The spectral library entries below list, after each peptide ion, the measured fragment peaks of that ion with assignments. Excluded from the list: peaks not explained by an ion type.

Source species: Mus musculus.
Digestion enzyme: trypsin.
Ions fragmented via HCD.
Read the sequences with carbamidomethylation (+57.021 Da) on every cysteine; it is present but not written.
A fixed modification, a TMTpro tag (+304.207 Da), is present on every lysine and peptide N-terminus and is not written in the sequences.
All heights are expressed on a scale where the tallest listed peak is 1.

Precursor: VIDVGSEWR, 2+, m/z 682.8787
158.092|0.07 (y1-NH3)
159.092|0.19 (Imm-W)
175.119|0.24 (y1)
244.129|0.09 (internal VGS)
305.214|0.08 (tag ion)
344.172|0.12 (y2-NH3)
361.198|0.62 (y2)
376.288|0.11 (a1)
404.283|0.27 (b1)
517.367|0.08 (b2)
632.394|0.52 (b3)
634.294|0.05 (y5)
673.872|0.08 (precursor-H2O 2+)
731.462|0.07 (b4)
733.363|1.00 (y6)
788.484|0.08 (b5)
848.391|0.09 (y7)
857.501|0.05 (b6-H2O)
875.515|0.07 (b6)
961.474|0.24 (y8)
976.563|0.04 (a7)
986.546|0.06 (b7-H2O)
1004.558|0.35 (b7)
1190.637|0.05 (b8)
Posterior probability: 99%

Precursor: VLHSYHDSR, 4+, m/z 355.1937
136.076|0.10 (Imm-Y)
158.092|0.08 (y1-NH3)
175.119|0.17 (y1)
197.103|0.03 (internal HS-CO)
207.088|0.03 (internal HS-H2O)
223.155|0.05 (internal LH-CO)
225.098|0.16 (internal HS)
244.141|0.03 (y2-H2O)
245.124|0.05 (y2-NH3)
251.150|0.12 (internal LH)
253.093|0.10 (internal HD)
257.622|0.23 (y4 2+)
262.151|1.00 (y2)
301.136|0.06 (y7 3+)
305.214|0.33 (tag ion)
327.717|0.06 (b3 2+)
339.154|0.04 (y5 2+)
359.168|0.03 (y3-H2O)
362.228|0.08 (b4-H2O 2+)
370.151|0.06 (internal HSY-H2O)
371.233|0.07 (b4 2+)
376.288|0.28 (a1)
377.178|0.30 (y3)
382.670|0.06 (y6 2+)
388.162|0.07 (internal HSY)
404.283|0.68 (b1)
416.156|0.03 (internal YHD)
442.194|0.07 (y7-H2O 2+)
451.200|0.10 (y7 2+)
503.189|0.05 (internal SYHD)
514.237|0.18 (y4)
517.368|0.28 (b2)
677.300|0.15 (y5)
746.322|0.05 (y6-H2O)
764.332|0.38 (y6)
Posterior probability: 99%

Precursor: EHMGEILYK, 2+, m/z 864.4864
305.214|0.29 (tag ion)
406.263|0.20 (a1)
434.258|0.85 (b1)
451.321|0.82 (y1)
543.322|0.22 (a2)
571.316|0.67 (b2)
614.383|0.79 (y2)
647.862|0.13 (y8 2+)
674.361|0.20 (a3)
702.356|0.53 (b3)
727.467|0.77 (y3)
759.378|0.19 (b4)
840.551|0.35 (y4)
855.482|0.20 (precursor-H2O 2+)
860.428|0.21 (a5)
888.420|1.00 (b5)
969.595|0.10 (y5)
973.511|0.22 (a6)
1001.505|1.00 (b6)
1026.616|0.76 (y6)
1086.592|0.09 (a7)
1114.589|0.79 (b7)
1157.658|0.46 (y7)
1249.660|0.09 (a8)
1277.654|0.50 (b8)
1294.717|0.59 (y8)
Posterior probability: 99%

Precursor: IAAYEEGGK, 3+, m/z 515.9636
136.076|0.87 (Imm-Y)
207.113|0.03 (internal AY-CO)
226.164|0.08 (y1 2+)
231.097|0.03 (internal EE-CO)
235.108|0.02 (internal AY)
241.082|0.11 (internal EE-H2O)
254.675|0.14 (y2 2+)
259.093|0.10 (internal EE)
265.119|0.04 (internal YE-CO)
283.186|0.04 (y3 2+)
293.113|0.13 (internal YE)
305.214|0.06 (tag ion)
338.701|0.07 (y4-H2O 2+)
347.707|0.02 (y4 2+)
390.304|0.04 (a1)
418.299|0.13 (b1)
422.156|0.02 (internal YEE)
451.320|0.39 (y1)
489.336|0.25 (b2)
508.342|0.35 (y2)
532.378|0.04 (a3)
560.373|1.00 (b3)
565.364|0.78 (y3)
676.396|0.07 (y4-H2O)
677.377|0.04 (y4-NH3)
694.406|0.29 (y4)
723.437|0.65 (b4)
805.438|0.05 (y5-H2O)
823.447|0.05 (y5)
824.489|0.03 (a5)
852.479|0.42 (b5)
981.522|0.02 (b6)
Posterior probability: 99%